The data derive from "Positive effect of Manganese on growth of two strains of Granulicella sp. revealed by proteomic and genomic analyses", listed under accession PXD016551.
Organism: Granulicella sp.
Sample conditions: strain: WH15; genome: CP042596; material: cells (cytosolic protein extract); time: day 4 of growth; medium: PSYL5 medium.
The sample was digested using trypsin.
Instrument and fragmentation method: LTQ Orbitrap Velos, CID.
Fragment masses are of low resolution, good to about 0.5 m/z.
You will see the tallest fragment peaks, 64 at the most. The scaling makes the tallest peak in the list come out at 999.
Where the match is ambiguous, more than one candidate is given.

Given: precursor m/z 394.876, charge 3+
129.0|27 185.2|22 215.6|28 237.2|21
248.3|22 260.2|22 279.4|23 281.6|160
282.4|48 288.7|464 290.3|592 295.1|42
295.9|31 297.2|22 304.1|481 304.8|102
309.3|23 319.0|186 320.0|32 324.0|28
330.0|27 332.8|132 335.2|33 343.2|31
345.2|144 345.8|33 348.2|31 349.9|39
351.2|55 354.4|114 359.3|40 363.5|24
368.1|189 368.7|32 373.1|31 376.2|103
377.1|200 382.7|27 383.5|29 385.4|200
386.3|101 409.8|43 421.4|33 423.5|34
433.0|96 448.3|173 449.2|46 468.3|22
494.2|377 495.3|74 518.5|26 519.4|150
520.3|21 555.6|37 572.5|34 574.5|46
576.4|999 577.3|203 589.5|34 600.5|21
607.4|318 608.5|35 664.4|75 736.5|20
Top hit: VHGEALGAEATK, 99%
Modified residues: none | Elemental formula: C50H83N15O18 | Monoisotopic mass: 1181.6041 Da | Intensity explained: 58% | Bonds covered: 7 of 11 | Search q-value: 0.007 | Specificity: one end was not made by the enzyme | Order taken from the database: V1-H2, G3-A5, T11-K12
Ions assigned:
129.0|27 [?] 185.2|22 [?] 215.6|28 [?] 237.2|21 [b2]
248.3|22 [?] 260.2|22 [?] 279.4|23 [?] 281.6|160 [?]
282.4|48 [?] 288.7|464 [y6++] 290.3|592 [?] 295.1|42 [?]
295.9|31 [?] 297.2|22 [?] 304.1|481 [b6++] 304.8|102 [?]
309.3|23 [?] 319.0|186 [?] 320.0|32 [?] 324.0|28 [?]
330.0|27 [?] 332.8|132 [b7++] 335.2|33 [?] 343.2|31 [?]
345.2|144 [y7++] 345.8|33 [?] 348.2|31 [?] 349.9|39 [?]
351.2|55 [?] 354.4|114 [?] 359.3|40 [?] 363.5|24 [?]
368.1|189 [b8++] 368.7|32 [?] 373.1|31 [?] 376.2|103 [?]
377.1|200 [?] 382.7|27 [?] 383.5|29 [?] 385.4|200 [?]
386.3|101 [?] 409.8|43 [?] 421.4|33 [?] 423.5|34 [?]
433.0|96 [b9++] 448.3|173 [y4] 449.2|46 [y4 M+1] 468.3|22 [b10++]
494.2|377 [b5] 495.3|74 [b5 M+1] 518.5|26 [?] 519.4|150 [y5]
520.3|21 [y5 M+1] 555.6|37 [?] 572.5|34 [?] 574.5|46 [?]
576.4|999 [y6] 577.3|203 [y6 M+1] 589.5|34 [?] 600.5|21 [?]
607.4|318 [b6] 608.5|35 [b6 M+1] 664.4|75 [b7] 736.5|20 [?]